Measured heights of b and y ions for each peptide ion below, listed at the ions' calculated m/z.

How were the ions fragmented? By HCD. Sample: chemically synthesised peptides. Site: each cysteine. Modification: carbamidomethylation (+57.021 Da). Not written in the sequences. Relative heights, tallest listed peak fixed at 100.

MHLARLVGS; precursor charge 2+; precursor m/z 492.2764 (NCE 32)
106.05 / 5 y1,
163.07 / 3 y2,
269.11 / 57 b2,
305.17 / 5 b5^2+,
361.71 / 6 b6^2+,
382.19 / 10 b3,
411.24 / 6 b7^2+,
426.76 / 45 y8^2+,
531.32 / 4 y5,
602.36 / 38 y6,
609.33 / 2 b5,
715.45 / 100 y7,
722.41 / 3 b6,
821.48 / 2 b7,
852.51 / 17 y8,
878.50 / 1 b8

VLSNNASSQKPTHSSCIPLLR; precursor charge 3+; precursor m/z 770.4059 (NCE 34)
175.12 / 23 y1,
213.16 / 36 b2,
288.20 / 2 y2,
300.19 / 5 b3,
401.29 / 2 y3,
498.34 / 46 y4,
528.28 / 3 b5,
541.79 / 12 y9^2+,
592.32 / 3 y10^2+,
599.31 / 2 b6,
611.42 / 8 y5,
640.84 / 20 y11^2+,
704.89 / 21 y12^2+,
768.92 / 2 y13^2+,
771.45 / 10 y6,
812.44 / 13 y14^2+,
855.95 / 35 y15^2+,
858.49 / 24 y7,
891.47 / 19 y16^2+,
945.52 / 45 y8,
948.49 / 13 y17^2+,
1005.51 / 7 y18^2+,
1011.51 / 3 b19^2+,
1049.03 / 26 y19^2+,
1082.58 / 15 y9,
1105.57 / 4 y20^2+,
1183.63 / 10 y10,
1280.68 / 100 y11,
1408.77 / 8 y12,
1536.83 / 2 y13

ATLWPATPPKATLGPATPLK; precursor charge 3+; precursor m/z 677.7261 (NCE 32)
147.11 / 6 y1,
173.09 / 8 b2,
260.20 / 2 y2,
286.18 / 6 b3,
313.70 / 2 y6^2+,
357.25 / 27 y3,
458.30 / 4 y4,
472.26 / 14 b4,
548.84 / 1 y11^2+,
569.31 / 1 b5,
597.37 / 6 y12^2+,
626.39 / 6 y6,
645.89 / 71 y13^2+,
683.41 / 11 y7,
696.42 / 13 y14^2+,
731.94 / 4 y15^2+,
780.46 / 100 y16^2+,
796.49 / 4 y8,
873.50 / 13 y17^2+,
897.54 / 4 y9,
930.04 / 2 y18^2+,
968.58 / 5 y10,
1096.67 / 2 y11,
1193.73 / 7 y12,
1290.78 / 11 y13

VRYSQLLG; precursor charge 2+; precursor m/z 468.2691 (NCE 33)
189.12 / 20 y2,
256.18 / 3 b2,
317.67 / 7 b5^2+,
374.21 / 1 b6^2+,
419.24 / 2 b3,
506.27 / 7 b4,
634.33 / 100 b5,
747.41 / 86 b6